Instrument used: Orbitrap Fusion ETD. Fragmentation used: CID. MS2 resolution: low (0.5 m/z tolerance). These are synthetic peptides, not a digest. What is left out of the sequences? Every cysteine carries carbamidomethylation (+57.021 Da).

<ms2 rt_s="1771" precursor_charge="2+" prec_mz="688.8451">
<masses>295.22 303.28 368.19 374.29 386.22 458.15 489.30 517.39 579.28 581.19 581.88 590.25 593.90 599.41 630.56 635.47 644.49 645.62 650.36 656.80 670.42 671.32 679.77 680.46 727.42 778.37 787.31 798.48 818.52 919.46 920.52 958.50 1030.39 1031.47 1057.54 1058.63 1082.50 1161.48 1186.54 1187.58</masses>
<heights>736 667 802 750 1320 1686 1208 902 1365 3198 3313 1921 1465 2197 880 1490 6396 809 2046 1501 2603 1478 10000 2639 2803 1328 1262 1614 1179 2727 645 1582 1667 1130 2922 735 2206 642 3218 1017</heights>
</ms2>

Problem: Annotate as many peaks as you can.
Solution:
- 579.28: y5
- 650.36: y6 +A
- 778.37: y7 +Q
- 599.41: b5
- 727.42: b6 +Q
- 798.48: b7 +A
- 958.50: b8 +C
- 1057.54: b9 +V
- 1186.54: b10 +E
- 593.90: b10 2+
- 644.49: b11 2+ +T
- 303.28: y3-NH3
- 679.77: precursor-H2O 2+
- 1058.63: b9 isotope
- 1187.58: b10 isotope

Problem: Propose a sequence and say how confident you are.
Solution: {"KVEELQACVETA": "99%"}

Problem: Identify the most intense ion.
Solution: m/z 679.77: precursor-H2O 2+, the whole peptide after loss of water.

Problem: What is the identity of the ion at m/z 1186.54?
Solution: Peak m/z 1186.54 -> b10: the first 10 residues (KVEELQACVE), charge 1+.

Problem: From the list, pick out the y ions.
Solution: y5, y6 and y7.

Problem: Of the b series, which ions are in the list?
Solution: b5, b6, b7, b8, b9, b10 and b11.